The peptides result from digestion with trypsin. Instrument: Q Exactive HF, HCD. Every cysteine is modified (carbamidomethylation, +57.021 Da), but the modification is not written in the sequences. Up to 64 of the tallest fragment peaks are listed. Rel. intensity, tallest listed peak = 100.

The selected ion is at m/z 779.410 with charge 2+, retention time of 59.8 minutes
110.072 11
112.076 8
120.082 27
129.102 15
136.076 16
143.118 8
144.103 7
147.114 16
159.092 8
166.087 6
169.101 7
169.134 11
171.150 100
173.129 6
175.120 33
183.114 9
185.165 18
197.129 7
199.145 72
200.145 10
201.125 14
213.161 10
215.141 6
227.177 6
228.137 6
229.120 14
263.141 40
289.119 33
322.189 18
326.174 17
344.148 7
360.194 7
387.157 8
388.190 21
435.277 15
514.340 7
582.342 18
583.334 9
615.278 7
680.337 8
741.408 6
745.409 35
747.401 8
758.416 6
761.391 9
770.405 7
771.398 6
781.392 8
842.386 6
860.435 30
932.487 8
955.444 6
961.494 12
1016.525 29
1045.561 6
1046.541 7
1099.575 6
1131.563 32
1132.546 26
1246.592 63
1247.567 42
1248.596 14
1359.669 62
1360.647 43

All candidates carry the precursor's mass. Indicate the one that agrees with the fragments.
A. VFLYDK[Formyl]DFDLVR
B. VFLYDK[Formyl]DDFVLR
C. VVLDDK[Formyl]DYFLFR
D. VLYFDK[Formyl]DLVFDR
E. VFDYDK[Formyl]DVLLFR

VVLDDK[Formyl]DYFLFR (C). For the b and y ions, the match counts are 1 for A, 1 for B, 12 for C, 2 for D and 3 for E.

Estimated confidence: high, 90%
Peaks accounted for: 120.08 -> imm F | 136.08 -> imm Y | 171.15 -> a(2) | 175.12 -> y(1) | 185.17 -> internal-VL-CO | 199.15 -> b(2) | 201.13 -> internal-LD-CO | 213.16 -> internal-VL | 229.12 -> internal-LD | 322.19 -> y(2) | 344.15 -> internal-LDD | 435.28 -> y(3) | 582.34 -> y(4) | 615.28 -> y(9)-NH3++ | 680.34 -> y(10)++ | 745.41 -> y(5) | 770.41 -> parent-H2O++ | 860.44 -> y(6) | 1016.53 -> y(7) | 1131.56 -> y(8) | 1246.59 -> y(9) | 1359.67 -> y(10)